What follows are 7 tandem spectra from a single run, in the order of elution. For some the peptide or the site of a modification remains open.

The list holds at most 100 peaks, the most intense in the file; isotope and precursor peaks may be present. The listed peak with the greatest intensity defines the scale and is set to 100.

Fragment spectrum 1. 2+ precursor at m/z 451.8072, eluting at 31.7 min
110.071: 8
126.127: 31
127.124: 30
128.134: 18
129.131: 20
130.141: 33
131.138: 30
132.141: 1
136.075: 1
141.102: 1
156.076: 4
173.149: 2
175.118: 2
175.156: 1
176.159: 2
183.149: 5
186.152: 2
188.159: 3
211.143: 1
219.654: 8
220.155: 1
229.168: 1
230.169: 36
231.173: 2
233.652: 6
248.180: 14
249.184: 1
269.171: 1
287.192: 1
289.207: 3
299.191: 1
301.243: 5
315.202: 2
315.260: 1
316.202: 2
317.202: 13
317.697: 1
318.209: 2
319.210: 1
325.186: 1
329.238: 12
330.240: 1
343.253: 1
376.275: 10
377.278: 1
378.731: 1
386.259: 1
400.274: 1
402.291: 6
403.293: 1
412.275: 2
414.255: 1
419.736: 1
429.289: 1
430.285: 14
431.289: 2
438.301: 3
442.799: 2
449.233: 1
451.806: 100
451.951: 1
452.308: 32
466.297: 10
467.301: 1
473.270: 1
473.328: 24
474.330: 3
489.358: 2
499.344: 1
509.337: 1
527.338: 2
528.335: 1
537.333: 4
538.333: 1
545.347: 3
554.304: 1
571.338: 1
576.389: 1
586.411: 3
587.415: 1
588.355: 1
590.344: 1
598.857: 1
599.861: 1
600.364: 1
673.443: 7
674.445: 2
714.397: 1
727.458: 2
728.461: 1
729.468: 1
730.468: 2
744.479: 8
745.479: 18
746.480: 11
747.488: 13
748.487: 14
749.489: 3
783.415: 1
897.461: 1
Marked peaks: no ion series assigned
Best hit: none found

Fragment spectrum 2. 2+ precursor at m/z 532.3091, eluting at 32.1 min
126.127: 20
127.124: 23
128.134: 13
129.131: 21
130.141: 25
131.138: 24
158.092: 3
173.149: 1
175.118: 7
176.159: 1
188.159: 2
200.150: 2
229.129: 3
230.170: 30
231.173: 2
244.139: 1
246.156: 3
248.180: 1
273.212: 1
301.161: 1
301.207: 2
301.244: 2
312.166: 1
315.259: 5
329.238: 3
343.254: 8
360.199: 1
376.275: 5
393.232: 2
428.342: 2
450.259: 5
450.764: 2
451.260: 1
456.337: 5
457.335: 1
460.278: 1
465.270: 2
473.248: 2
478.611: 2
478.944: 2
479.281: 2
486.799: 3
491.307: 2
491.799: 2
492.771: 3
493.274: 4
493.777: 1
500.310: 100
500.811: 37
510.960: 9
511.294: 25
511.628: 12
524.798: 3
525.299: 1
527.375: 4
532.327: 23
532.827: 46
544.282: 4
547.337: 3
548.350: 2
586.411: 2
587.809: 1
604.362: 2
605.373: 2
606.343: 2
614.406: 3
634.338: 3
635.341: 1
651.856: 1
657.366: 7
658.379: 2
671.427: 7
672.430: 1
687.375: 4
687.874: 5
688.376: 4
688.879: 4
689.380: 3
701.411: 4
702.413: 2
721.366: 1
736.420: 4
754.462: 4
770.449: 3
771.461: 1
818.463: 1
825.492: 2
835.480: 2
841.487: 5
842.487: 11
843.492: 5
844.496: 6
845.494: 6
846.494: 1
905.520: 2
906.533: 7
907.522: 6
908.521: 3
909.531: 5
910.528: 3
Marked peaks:
ion	m/z
y1 +R	175.118
y2 +A	246.156
y7	721.366
b1 +(tmt)-L	343.254
b2 +L	456.337
b5 +GAS	671.427
b6 +M(ox)	818.463
y1-17	158.092
y2-17	229.129
y6-64	544.282
y7-64	657.366
b6-64	754.462
a1	315.259
a2	428.342
p-64^2	500.310
intact tag	230.170
tag reporter	126.127
tag reporter	127.124
tag reporter	128.134
tag reporter	129.131
tag reporter	130.141
tag reporter	131.138
intact tag iso1	231.173
p-64^2 iso1	500.811
b5 iso1	672.430
Best hit: (tmt)-LLGASM(ox)AR
Probability correct: 60%

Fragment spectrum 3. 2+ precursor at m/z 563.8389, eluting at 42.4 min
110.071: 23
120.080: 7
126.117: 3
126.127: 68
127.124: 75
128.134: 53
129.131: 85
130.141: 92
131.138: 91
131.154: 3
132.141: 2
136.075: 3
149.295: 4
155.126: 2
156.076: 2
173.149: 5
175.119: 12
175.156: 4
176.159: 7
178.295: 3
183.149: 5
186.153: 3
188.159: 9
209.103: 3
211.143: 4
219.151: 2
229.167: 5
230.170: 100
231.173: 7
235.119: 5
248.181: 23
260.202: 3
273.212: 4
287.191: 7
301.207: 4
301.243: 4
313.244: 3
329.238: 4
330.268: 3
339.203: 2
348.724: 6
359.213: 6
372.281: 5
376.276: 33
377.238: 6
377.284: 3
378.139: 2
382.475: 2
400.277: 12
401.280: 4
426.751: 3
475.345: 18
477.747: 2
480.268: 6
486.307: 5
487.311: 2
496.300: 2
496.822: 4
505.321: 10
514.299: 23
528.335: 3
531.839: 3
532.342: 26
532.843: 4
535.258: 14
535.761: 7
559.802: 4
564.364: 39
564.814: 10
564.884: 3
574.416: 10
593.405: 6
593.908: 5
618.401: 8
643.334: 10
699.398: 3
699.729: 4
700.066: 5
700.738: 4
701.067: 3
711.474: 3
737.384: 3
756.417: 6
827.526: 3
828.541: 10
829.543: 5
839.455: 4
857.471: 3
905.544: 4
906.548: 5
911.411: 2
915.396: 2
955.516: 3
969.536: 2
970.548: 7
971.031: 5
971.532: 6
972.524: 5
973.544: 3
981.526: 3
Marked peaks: no ion series assigned
Best hit: unidentified

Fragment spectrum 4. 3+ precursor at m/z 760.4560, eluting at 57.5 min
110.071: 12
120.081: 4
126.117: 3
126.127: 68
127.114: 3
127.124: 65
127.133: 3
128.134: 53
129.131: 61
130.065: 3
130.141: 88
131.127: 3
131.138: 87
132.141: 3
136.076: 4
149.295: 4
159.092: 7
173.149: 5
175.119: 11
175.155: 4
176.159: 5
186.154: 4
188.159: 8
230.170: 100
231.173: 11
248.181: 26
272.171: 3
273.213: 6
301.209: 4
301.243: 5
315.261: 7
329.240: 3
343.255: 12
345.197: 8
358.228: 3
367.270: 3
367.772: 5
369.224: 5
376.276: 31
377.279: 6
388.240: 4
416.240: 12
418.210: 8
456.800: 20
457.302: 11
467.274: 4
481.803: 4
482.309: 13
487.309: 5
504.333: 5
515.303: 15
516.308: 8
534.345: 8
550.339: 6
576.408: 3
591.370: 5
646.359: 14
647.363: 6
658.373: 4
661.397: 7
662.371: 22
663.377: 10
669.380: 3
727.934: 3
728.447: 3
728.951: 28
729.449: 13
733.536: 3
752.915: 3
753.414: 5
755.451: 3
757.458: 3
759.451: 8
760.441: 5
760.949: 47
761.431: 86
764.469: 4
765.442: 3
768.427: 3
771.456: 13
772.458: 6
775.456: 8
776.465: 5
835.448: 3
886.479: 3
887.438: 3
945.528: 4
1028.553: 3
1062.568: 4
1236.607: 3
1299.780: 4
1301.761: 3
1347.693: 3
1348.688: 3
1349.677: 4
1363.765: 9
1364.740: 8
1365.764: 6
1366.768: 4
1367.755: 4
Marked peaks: no ion series assigned
Best hit: not identified

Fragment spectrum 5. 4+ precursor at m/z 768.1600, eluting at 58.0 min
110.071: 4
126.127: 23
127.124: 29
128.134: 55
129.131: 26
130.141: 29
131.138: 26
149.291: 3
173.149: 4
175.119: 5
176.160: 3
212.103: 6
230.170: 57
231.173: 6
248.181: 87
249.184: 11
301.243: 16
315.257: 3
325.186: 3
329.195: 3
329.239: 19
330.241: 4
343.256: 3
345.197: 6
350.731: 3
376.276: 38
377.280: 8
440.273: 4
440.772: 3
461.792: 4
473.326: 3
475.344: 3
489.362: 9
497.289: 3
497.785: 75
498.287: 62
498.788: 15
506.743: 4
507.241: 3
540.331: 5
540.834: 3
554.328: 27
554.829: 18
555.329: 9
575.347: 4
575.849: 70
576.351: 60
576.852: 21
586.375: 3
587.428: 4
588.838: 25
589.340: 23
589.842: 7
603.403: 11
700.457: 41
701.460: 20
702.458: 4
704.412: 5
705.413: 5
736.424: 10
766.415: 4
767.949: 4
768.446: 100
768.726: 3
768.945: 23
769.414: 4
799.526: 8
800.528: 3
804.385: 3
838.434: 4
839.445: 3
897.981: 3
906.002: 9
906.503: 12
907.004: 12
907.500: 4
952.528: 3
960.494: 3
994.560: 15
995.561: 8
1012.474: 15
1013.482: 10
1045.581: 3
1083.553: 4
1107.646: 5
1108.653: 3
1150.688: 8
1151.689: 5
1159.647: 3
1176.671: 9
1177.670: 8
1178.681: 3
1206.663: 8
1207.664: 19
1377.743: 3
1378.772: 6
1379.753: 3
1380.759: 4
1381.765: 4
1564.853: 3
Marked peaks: no ion series assigned
Best hit: unidentified

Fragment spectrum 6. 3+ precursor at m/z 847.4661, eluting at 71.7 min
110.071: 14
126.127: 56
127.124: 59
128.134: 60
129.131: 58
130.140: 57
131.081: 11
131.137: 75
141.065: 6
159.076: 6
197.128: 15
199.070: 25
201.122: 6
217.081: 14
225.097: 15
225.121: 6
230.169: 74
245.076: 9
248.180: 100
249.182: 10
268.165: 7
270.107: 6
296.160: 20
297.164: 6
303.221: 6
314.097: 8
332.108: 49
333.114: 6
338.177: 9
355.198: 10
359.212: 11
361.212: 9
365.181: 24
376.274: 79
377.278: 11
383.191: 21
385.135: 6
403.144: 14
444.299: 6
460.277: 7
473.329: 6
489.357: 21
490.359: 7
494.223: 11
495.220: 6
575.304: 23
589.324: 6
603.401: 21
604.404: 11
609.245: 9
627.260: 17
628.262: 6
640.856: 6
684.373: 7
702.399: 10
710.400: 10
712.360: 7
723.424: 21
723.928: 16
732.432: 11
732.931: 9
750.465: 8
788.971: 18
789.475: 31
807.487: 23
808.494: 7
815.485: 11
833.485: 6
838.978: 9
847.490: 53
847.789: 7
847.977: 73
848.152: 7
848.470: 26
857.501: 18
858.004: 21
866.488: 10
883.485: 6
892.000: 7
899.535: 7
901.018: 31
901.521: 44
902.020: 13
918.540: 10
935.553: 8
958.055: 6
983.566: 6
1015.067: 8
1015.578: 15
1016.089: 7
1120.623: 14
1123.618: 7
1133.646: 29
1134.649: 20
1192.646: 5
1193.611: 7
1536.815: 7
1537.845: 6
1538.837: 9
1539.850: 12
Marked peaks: no ion series assigned
Best hit: no peptide assigned

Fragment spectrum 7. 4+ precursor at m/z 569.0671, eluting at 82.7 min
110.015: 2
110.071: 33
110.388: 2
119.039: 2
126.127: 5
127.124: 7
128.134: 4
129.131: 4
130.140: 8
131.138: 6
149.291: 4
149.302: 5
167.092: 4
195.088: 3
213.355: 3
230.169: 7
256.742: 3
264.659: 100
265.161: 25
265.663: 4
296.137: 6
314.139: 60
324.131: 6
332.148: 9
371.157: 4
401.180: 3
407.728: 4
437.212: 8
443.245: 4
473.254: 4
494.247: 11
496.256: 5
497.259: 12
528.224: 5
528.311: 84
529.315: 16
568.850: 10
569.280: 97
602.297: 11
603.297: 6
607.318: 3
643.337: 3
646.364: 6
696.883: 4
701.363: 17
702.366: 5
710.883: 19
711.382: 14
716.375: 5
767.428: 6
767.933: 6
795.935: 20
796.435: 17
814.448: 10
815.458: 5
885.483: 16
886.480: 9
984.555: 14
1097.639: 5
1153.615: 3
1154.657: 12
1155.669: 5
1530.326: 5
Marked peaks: no ion series assigned
Best hit: none found

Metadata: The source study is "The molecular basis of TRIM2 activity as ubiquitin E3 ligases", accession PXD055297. The study's record names Homo sapiens and Mus musculus. The sample: method: TMT isobaric labelling, high pH reversed-phase fractionation, nanoLC-MS/MS DDA; fraction: fraction 3. Protease for the digest: trypsin. Peptide fragmentation: HCD.